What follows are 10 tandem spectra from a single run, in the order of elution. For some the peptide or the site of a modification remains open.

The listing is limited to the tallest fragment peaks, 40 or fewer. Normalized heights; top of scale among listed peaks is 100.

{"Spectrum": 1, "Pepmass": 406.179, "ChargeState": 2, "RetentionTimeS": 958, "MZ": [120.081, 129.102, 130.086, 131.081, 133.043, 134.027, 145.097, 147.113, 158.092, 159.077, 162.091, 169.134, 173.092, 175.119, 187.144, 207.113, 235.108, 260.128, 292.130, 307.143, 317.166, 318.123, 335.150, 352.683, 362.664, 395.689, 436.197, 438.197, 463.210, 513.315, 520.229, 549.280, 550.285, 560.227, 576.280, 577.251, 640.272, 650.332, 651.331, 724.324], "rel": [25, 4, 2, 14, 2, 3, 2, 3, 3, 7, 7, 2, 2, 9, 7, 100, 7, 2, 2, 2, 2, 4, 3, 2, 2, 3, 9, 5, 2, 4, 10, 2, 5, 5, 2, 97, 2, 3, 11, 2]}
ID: SFGGQC[+57.0215]R, probability 99%
Modified residues: carbamidomethylation on C6
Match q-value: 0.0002
What each peak is:
207.113: a2
577.251: y5
120.081: imm. F
520.229: y4
175.119: y1
235.108: b2
560.227: y5-NH3
318.123: y2-NH3
335.150: y2
158.092: y1-NH3
724.324: y6
362.664: y6++
292.130: b3
133.043: imm. C(cam)
463.210: y3

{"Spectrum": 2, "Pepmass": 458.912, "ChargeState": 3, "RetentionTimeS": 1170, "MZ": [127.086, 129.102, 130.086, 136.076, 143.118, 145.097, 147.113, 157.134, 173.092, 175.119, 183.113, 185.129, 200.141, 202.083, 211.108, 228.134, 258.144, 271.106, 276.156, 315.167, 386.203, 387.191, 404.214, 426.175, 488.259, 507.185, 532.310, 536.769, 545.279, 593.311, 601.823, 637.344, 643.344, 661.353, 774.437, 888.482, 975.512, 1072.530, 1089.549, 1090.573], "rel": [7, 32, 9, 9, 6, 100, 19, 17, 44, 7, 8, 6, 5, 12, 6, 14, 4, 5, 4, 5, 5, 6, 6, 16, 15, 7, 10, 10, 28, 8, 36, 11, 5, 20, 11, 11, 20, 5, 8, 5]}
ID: TALNSNIEKQEK, probability 99%
Modified residues: none
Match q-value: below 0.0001
Organism: Dicentrarchus labrax
What each peak is:
145.097: a2
173.092: b2
601.823: y10++
129.102: y1-H2O
545.279: y9++
661.353: y5
975.512: y8
147.113: y1
157.134: int. AL-CO
488.259: y8++
228.134: int. LN
202.083: int. NS
637.344: y11++
774.437: y6
888.482: y7
536.769: y9-NH3++
532.310: y4
130.086: y1-NH3
593.311: y10-NH3++
1089.549: y9
404.214: y3
185.129: int. AL
387.191: y3-NH3
386.203: y3-H2O
1072.530: y9-NH3
643.344: y5-H2O
315.167: int. LNS
200.141: int. LN-CO
258.144: y2-H2O
276.156: y2

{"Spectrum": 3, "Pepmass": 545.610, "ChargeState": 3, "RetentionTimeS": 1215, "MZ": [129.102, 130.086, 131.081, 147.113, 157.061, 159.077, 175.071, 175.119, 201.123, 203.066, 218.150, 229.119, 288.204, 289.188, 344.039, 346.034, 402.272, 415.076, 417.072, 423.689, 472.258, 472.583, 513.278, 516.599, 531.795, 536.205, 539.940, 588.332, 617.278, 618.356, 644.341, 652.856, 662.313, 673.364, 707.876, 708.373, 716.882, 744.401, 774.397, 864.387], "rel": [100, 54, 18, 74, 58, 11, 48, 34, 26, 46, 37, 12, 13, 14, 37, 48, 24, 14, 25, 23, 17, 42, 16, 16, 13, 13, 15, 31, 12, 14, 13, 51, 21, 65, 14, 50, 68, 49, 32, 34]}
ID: SDQELRKC[+57.0215]TDLAAK, probability 99%
Modified residues: carbamidomethylation on C8
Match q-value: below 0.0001
What each peak is:
129.102: y1-H2O
147.113: y1
716.882: y12++
130.086: y1-NH3
652.856: y11++
708.373: y12-NH3++
175.071: a2
203.066: b2
218.150: y2
774.397: y13++
588.332: y10++
201.123: y2-NH3
402.272: y4
516.599: y13+++
539.940: prec-NH3+++
707.876: y12-H2O++
289.188: y3
531.795: y9++
644.341: y11-NH3++
229.119: int. DL
617.278: b10++

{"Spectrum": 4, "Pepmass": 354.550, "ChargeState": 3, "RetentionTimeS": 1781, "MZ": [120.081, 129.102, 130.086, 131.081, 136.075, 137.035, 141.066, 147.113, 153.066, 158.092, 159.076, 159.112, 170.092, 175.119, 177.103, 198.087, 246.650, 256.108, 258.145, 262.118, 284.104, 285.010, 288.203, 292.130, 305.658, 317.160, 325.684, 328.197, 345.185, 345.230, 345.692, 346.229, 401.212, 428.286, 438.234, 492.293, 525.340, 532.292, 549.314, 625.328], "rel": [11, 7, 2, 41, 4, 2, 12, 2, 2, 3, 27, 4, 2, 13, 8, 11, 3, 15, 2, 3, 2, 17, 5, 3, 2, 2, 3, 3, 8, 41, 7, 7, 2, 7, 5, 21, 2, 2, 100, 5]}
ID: SVKLPVYQK, probability 90%
Modified residues: none
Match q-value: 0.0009
Organism: Dicentrarchus labrax
What each peak is:
129.102: y1-H2O
428.286: b4
438.234: y3
136.075: imm. Y
159.112: a2
147.113: y1
258.145: y2-NH3
130.086: y1-NH3
525.340: b5

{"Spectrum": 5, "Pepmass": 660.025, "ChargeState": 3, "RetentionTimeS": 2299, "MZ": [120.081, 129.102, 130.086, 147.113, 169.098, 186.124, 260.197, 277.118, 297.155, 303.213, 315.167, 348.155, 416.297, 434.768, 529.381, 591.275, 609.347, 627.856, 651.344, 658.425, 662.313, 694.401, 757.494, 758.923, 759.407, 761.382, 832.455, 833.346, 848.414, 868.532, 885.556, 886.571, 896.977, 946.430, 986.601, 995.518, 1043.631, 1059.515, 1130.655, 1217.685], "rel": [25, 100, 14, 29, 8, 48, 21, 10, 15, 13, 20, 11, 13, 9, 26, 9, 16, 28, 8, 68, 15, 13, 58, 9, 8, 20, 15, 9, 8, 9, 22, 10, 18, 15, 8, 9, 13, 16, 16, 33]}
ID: GKEFEAVSSGTQVEIIRK, probability 99%
Modified residues: none
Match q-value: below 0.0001
What each peak is:
129.102: y1-H2O
658.425: y5
757.494: y6
186.124: b2
1217.685: y11
147.113: y1
529.381: y4
120.081: imm. F
885.556: y7
761.382: b7
315.167: b3
896.977: y16++
609.347: y11++
1130.655: y10
832.455: y15++
662.313: b6
297.155: b3-H2O
130.086: y1-NH3
1043.631: y9
303.213: y2
416.297: y3
694.401: y13++
348.155: int. FEA
277.118: int. EF
758.923: y14++
434.768: y7-NH3++
591.275: b5
868.532: y7-NH3
169.098: b2-NH3
848.414: b8
986.601: y8

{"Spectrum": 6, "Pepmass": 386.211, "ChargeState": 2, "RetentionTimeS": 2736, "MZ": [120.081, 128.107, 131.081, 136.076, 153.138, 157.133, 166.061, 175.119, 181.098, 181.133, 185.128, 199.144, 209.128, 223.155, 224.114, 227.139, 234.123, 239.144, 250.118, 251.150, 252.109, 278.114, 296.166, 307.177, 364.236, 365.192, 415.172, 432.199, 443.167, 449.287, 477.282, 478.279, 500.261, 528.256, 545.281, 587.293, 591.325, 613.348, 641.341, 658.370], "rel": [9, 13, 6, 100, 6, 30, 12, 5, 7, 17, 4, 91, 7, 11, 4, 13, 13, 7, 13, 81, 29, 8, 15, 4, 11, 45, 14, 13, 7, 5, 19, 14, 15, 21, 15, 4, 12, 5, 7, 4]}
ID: LAIHNFG, probability 60%
What each peak is:
157.133: a2
120.081: imm. F
185.128: b2
587.293: y5

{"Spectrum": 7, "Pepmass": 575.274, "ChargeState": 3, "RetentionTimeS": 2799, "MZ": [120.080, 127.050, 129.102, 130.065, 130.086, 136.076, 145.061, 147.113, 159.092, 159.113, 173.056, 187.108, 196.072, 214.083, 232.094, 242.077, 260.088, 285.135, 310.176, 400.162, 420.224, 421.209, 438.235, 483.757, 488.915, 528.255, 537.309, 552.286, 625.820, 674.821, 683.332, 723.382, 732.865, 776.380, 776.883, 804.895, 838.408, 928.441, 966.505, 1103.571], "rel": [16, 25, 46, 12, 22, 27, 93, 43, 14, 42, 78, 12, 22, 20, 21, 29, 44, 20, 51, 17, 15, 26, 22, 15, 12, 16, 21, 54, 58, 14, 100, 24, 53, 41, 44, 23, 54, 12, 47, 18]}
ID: DGSVDFHKDWVQYK, probability 99%
Modified residues: none
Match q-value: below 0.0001
What each peak is:
683.332: y10++
145.061: a2
173.056: b2
625.820: y9++
838.408: y6
552.286: y8++
732.865: y11++
310.176: y2
966.505: y7
129.102: y1-H2O
260.088: b3
776.883: y12++ isotope
147.113: y1
159.113: int. SV-CO
776.380: y12++
242.077: b3-H2O
136.076: imm. Y
421.209: y3-NH3
723.382: y5
804.895: y13++
130.086: y1-NH3
438.235: y3
232.094: a3
285.135: int. FH
1103.571: y8
400.162: int. DFH
528.255: int. DFHK
120.080: imm. F
420.224: y3-H2O
483.757: y7++
159.092: imm. W
674.821: y10-NH3++
187.108: int. SV
488.915: y11+++

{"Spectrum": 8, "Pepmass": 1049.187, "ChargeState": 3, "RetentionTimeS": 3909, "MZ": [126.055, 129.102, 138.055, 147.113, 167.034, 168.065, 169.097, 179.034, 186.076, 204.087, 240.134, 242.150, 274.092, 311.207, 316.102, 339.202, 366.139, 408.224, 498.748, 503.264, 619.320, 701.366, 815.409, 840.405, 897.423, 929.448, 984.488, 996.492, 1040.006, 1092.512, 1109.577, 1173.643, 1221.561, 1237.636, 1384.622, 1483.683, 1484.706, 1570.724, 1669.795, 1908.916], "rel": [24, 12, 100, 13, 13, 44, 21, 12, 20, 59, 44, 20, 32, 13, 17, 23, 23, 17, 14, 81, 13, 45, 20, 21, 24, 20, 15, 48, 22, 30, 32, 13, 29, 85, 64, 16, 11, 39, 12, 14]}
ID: IHQQM[+15.9949]SVGVLQPAAVSVYEYNNPTPC[+57.0215]VK, probability 99%
Modified residues: oxidation on M5 and carbamidomethylation on C26
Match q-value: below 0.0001
Organism: Dicentrarchus labrax
What each peak is:
1237.636: b11
503.264: y4
1384.622: y11
996.492: b9
701.366: y6
240.134: int. PAA
1570.724: y13
1109.577: b10
1092.512: y9
1221.561: y10
897.423: b8
339.202: int. LQP
169.097: int. PA
840.405: b7
242.150: int. LQ
929.448: y8
815.409: y7
1483.683: y12
498.748: b9++
1908.916: y17
619.320: b11++
1173.643: b11-CH4SO
147.113: y1
1669.795: y14
129.102: y1-H2O

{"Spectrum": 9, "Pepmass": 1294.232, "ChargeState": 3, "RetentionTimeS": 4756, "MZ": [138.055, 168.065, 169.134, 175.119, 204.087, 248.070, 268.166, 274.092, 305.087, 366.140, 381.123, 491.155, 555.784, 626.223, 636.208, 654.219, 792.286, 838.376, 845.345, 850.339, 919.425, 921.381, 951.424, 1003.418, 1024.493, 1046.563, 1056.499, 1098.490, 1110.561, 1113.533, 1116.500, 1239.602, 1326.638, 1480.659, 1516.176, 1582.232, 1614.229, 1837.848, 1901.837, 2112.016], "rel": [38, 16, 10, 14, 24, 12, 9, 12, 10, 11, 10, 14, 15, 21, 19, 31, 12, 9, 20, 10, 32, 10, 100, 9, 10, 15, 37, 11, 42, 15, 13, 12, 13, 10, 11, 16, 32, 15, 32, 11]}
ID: ADSC[+57.0215]GYPVASTC[+57.0215]NDGTLPIPEC[+57.0215]FEEPGKM[+15.9949]EYTLR, probability 90%
Modified residues: carbamidomethylation on C4, carbamidomethylation on C12, carbamidomethylation on C22 and oxidation on M29
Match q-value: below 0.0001
Organism: Dicentrarchus labrax
What each peak is:
951.424: y15++
1110.561: y9
1056.499: y17++
1614.229: y28++
919.425: y15-CH4SO++
1901.837: y15
654.219: b6
626.223: a6
636.208: b6-H2O
1582.232: y28-CH4SO++
555.784: y9++
1046.563: y9-CH4SO
1837.848: y15-CH4SO
491.155: b5
175.119: y1
248.070: int. SC[+57.0215]
792.286: int. PEC[+57.0215]FEE
1239.602: y10
1516.176: y26++
1480.659: y25++
1024.493: y17-CH4SO++
850.339: b8
381.123: int. C[+57.0215]GY
921.381: b9
268.166: int. PVA
838.376: y13++

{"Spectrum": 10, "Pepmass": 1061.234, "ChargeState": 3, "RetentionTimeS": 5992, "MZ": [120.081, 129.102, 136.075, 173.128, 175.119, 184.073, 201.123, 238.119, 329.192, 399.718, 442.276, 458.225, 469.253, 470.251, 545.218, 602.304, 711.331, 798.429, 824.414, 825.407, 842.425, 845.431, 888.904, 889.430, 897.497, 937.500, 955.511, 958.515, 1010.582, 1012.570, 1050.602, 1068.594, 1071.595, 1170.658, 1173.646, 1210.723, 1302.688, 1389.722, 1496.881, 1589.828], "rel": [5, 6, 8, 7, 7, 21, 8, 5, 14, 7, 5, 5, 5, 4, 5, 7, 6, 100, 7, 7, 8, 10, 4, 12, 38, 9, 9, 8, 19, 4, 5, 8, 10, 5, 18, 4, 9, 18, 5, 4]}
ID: TVDNDIALLLLENPASLSEYIVPVC[+57.0215]LPGR, probability 99%
Modified residues: carbamidomethylation on C25
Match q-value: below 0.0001
Organism: Dicentrarchus labrax
What each peak is:
798.429: y7
897.497: y8
1010.582: y9
1389.722: y12
1173.646: y10
329.192: y3
955.511: b9
937.500: b9-H2O
1302.688: y11
136.075: imm. Y
201.123: b2
1068.594: b10
842.425: b8
824.414: b8-H2O
175.119: y1
399.718: y7++
602.304: y5
173.128: a2
825.407: b8-NH3
711.331: b7-H2O
545.218: b5
442.276: y4
1589.828: y14

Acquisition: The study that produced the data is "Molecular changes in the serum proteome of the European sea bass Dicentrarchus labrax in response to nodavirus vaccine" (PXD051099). The sample is from Dicentrarchus labrax. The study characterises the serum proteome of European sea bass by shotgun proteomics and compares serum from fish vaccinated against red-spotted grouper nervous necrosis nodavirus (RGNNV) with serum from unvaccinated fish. Experimental condition: material: blood serum. Enzyme: trypsin. Spectrometer: Orbitrap Exploris 480.